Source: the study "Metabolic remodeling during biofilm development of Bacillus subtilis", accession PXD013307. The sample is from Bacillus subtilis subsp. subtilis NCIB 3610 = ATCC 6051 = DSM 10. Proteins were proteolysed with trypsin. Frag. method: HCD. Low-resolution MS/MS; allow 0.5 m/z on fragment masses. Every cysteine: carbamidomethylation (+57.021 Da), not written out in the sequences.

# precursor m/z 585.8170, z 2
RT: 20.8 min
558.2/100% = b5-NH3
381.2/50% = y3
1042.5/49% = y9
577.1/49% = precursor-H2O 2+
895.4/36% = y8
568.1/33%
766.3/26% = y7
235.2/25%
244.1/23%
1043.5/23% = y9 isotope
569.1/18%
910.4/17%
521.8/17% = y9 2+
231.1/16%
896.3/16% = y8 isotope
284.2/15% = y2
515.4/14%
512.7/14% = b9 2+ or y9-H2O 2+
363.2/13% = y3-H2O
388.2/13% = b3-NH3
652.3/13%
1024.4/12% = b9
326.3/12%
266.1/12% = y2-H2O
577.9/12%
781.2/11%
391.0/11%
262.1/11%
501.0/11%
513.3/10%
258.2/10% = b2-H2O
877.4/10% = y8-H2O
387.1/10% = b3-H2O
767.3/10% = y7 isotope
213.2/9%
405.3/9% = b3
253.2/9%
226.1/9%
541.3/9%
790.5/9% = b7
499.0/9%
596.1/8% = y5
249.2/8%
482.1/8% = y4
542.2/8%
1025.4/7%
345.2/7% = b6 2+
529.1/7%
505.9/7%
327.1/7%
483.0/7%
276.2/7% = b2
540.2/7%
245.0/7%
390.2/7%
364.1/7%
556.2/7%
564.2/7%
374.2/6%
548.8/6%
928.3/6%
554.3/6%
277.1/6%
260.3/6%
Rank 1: KFEGLNTPHK
P(correct): 99%
Other candidates: none
Mods: none
Molecular formula: C53H83N15O15
Precursor mass error: +0.1 ppm
Share of listed intensity explained: 56%
Bonds covered: 8 of 9
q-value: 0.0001
Protein's organism: Bacillus subtilis
Neutral mass: 1169.619 Da
Residues the ladder does not order: G4-L5